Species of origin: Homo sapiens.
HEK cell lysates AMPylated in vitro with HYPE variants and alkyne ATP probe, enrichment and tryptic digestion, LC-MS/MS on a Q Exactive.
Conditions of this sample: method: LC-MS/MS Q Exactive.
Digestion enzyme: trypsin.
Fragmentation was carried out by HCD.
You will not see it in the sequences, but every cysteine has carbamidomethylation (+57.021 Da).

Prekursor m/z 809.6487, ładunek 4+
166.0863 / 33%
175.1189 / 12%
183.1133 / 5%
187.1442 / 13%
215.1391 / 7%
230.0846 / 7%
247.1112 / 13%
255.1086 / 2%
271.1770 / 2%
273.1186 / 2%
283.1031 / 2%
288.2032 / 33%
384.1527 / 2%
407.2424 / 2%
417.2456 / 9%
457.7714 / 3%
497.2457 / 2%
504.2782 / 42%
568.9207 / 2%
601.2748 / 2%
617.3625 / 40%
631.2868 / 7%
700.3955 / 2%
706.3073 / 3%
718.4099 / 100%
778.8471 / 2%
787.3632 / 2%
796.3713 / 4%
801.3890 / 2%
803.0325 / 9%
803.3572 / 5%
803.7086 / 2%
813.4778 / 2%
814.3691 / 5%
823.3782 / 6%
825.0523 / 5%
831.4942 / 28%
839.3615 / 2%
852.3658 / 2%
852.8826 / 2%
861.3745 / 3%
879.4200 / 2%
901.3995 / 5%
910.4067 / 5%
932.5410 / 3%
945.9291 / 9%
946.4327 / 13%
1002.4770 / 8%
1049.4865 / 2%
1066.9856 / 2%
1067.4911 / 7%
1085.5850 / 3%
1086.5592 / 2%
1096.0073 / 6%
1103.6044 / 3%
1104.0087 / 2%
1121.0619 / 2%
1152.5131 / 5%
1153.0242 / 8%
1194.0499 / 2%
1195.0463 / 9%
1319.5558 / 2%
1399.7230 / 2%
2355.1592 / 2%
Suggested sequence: VM[Oxidation]EETYYHHIYHTVAIEGNTLTLSEIR 99%
Modified residues: oxidation on M2; Bonds covered: 13 of 26; Source protein: Protein adenylyltransferase FICD (FICD, Q9BVA6); Residues: 218-244; Species: Homo sapiens; Neutral mass: 3234.566 Da; Order taken from the database: V1-M2, E3-V14, G18-N19
Fragment matches:
175.1189 y1
183.1133 b2-CH4SO
187.1442 TL-CO internal
215.1391 TL internal
247.1112 b2
255.1086 GNT-H2O internal
271.1770 y2-NH3
273.1186 GNT internal
288.2032 y2
407.2424 y7-H2O²⁺
417.2456 y3
457.7714 y8-H2O²⁺
504.2782 y4
617.3625 y5
700.3955 y6-H2O
718.4099 y6
813.4778 y7-H2O
831.4942 y7
901.3995 b14-H2O²⁺
910.4067 b14²⁺
932.5410 y8
945.9291 b15²⁺
946.4327 b15²⁺+i
1002.4770 b16²⁺
1066.9856 b17²⁺
1085.5850 y10-H2O
1103.6044 y10
1152.5131 b19²⁺
1153.0242 b19²⁺+i
1194.0499 b20-H2O²⁺